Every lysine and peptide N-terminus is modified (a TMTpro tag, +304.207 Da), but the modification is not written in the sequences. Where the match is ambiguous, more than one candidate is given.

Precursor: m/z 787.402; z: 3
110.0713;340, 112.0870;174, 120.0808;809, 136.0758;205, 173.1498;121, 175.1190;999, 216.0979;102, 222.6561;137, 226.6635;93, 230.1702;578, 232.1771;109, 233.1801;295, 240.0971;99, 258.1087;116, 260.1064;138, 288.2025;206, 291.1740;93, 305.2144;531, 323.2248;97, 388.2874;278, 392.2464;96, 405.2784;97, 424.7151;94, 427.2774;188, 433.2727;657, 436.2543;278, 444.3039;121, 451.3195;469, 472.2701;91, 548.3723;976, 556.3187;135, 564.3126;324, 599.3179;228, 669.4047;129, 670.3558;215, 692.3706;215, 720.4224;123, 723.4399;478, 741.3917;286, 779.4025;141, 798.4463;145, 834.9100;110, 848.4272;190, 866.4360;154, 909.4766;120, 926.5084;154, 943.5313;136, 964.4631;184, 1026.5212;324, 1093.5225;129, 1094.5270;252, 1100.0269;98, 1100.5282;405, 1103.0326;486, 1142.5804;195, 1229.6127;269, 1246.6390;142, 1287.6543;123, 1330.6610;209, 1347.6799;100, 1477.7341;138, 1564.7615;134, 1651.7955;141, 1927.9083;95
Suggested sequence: QMQSSFTSSEQELERLR - high, 99%
Mods: only the fixed ones
Formula: C92[13C]7H163N27[15N]2O35S
Theoretical neutral mass: 2359.1763 Da
Cleavages seen: 11 of 16
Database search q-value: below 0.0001
From protein: Kinectin (KTN1, Q86UP2)
Precursor neutral mass: 2359.184 Da
Residues whose order the peaks leave open: S8-E10, Q11-E14
Fragment annotation:
- 175.1190: y1
- 288.2025: y2
- 444.3039: y3
- 222.6561: y3++
- 943.5313: y7
- 472.2701: y7++
- 1246.6390: y10
- 1347.6799: y11
- 834.9100: y14++
- 1927.9083: y16
- 964.4631: y16++
- 433.2727: b1
- 564.3126: b2
- 692.3706: b3
- 779.4025: b4
- 866.4360: b5
- 427.2774: y3-NH3
- 556.3187: y4-NH3
- 669.4047: y5-NH3
- 798.4463: y6-NH3
- 926.5084: y7-NH3
- 1142.5804: y9-NH3
- 1229.6127: y10-NH3
- 1330.6610: y11-NH3
- 1477.7341: y12-NH3
- 1564.7615: y13-NH3
- 1651.7955: y14-NH3
- 848.4272: b5-H2O
- 405.2784: a1
- 216.0979: internal-QS
- 240.0971: internal-EQ-H2O
- 258.1087: internal-EQ
- 260.1064: internal-MQ
- 112.0870: imm. R-NH3
- 120.0808: imm. F
- 305.2144: intact tag

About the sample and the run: The origin of the sample is Homo sapiens. Proteolytic enzyme: trypsin. Fragment spectra were generated by HCD and measured on Orbitrap Exploris 480.